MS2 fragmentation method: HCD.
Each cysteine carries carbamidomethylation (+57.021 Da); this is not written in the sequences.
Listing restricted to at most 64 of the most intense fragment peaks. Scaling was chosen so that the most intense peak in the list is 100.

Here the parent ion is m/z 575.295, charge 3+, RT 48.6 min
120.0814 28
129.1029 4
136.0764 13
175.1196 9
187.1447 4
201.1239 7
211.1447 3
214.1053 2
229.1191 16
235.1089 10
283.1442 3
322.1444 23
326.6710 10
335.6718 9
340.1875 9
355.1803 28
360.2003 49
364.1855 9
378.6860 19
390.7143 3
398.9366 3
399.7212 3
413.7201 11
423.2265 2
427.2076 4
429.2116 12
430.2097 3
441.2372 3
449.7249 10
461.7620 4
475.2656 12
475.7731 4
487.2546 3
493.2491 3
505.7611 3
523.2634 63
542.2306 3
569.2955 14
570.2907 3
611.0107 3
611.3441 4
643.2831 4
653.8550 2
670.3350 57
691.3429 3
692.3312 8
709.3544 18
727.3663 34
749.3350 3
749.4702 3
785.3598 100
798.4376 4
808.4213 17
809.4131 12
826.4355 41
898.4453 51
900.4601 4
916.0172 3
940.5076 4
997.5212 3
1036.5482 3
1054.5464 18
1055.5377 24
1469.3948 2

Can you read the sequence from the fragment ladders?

In neutral form, the 3+ precursor at m/z 575.295 has a mass of 1722.863 Da.

We read the y series from the C-terminus, starting from water plus a proton (19.018):
y1 175.1196: +156.1018 = R
y3 360.2003: +185.0807 = possibly A + N, or G + Q
y4 523.2634: +163.0631 = Y
y6 785.3598: +262.0964 = possibly D + F, or M + M
y7 898.4453: +113.0855 = L/I
y8 997.5212: +99.0759 = V
From the last y ion to the intact peptide (MH+): 726.35 = residues left unassigned

For the b series, read from the N-terminus and start from a proton (1.007):
b2 211.1447: +210.1374 = possibly L/I + P
b3 340.1875: +129.0428 = E
b4 441.2372: +101.0497 = T
b5 569.2955: +128.0583 = Q
b6 670.3350: +101.0395 = T
b7 727.3663: +57.0313 = G
b8 826.4355: +99.0692 = V
b10 1054.5464: +228.1109 = possibly D + L/I, or E + V, or M + P

From b 1054.5464, y 785.3598 and the neutral mass: 115.03 = D
From b 1054.5464, y 523.2634 and the neutral mass: 147.07 = F

So far the sequence reads [210.1374 Da]ETQTGVLDFY[185.0807 Da]R, with masses in place of the unread parts. Each L may be isoleucine.

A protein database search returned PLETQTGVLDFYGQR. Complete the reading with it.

PL accounts for the 210.1374 gap (calc. 210.137).
GQ accounts for the 185.0807 gap (calc. 185.080).
Calculated mass 1722.858 Da; observed 1722.863 Da.

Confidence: secure, 99%
Identified fragments:
120.08  F immonium
136.08  Y immonium
175.12  y1
201.12  int LD-CO
211.14  b2
229.12  int LD
335.67  y5(2+)
340.19  b3
360.20  y3
423.23  b4-H2O
441.24  b4
449.72  y7(2+)
523.26  y4
569.30  b5
670.34  b6
709.35  b7-H2O
727.37  b7
785.36  y6
798.44  a8
808.42  b8-H2O
809.41  b8-NH3
826.44  b8
898.45  y7
997.52  y8
1054.55  b10